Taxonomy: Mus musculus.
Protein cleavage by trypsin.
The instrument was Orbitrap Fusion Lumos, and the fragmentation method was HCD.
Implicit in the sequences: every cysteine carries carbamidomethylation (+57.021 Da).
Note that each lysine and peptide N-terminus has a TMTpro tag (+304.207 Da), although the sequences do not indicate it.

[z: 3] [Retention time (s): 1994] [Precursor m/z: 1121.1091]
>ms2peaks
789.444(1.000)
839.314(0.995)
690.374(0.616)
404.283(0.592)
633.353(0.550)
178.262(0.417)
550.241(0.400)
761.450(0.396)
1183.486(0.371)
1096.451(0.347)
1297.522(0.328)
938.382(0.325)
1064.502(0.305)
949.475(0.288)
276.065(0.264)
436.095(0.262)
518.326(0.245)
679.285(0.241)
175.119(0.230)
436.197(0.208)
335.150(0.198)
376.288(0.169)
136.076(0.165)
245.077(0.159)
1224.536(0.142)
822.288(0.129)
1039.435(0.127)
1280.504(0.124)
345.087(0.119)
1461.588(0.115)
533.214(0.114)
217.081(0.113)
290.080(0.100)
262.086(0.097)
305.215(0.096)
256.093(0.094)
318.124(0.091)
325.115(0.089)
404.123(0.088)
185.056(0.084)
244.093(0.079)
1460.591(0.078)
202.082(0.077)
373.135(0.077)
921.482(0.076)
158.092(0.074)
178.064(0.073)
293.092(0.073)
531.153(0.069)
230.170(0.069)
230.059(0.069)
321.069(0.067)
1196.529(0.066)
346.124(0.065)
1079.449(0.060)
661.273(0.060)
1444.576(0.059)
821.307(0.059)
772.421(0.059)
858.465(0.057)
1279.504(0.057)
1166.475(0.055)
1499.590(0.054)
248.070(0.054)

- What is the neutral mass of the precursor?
  Take the m/z, subtract 1.00728, multiply what remains by 3, and you get 3360.305 Da.

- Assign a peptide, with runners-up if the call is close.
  {"VNDGVCDCCDGTDEYNSGTVCENTCR": "confident"}

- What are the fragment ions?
  136.076 immonium Y, 158.092 y1-NH3, 175.119 y1, 202.082 internal NS, 217.081 internal TD, 244.093 internal EN, 245.077 internal DE, 248.070 internal CD-CO, 262.086 internal TC, 276.065 internal CD, 290.080 internal CE, 305.215 tag ion, 318.124 y2-NH3, 321.069 internal CC, 335.150 y2, 346.124 internal TDE, 376.288 a1, 404.123 internal CEN, 404.283 b1, 436.095 internal CDC, 436.197 y3, 518.326 b2, 533.214 y4-NH3, 550.241 y4, 633.353 b3, 661.273 y5-H2O, 679.285 y5, 690.374 b4, 761.450 a5, 772.421 b5-NH3, 789.444 b5, 821.307 y6-H2O, 822.288 y6-NH3, 839.314 y6, 921.482 a6, 938.382 y7, 949.475 b6, 1039.435 y8, 1064.502 b7, 1096.451 y9, 1183.486 y10, 1196.529 a8, 1224.536 b8, 1280.504 y11-NH3, 1297.522 y11, 1460.591 y12, 1461.588 y12+i, 1499.590 b10

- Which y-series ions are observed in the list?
  y1, y2, y3, y4, y5, y6, y7, y8, y9, y10, y11 and y12.

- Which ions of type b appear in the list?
  b1, b2, b3, b4, b5, b6, b7, b8 and b10.

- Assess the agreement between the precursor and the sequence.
  Theoretical m/z 1121.1079; mass error +1.1 ppm.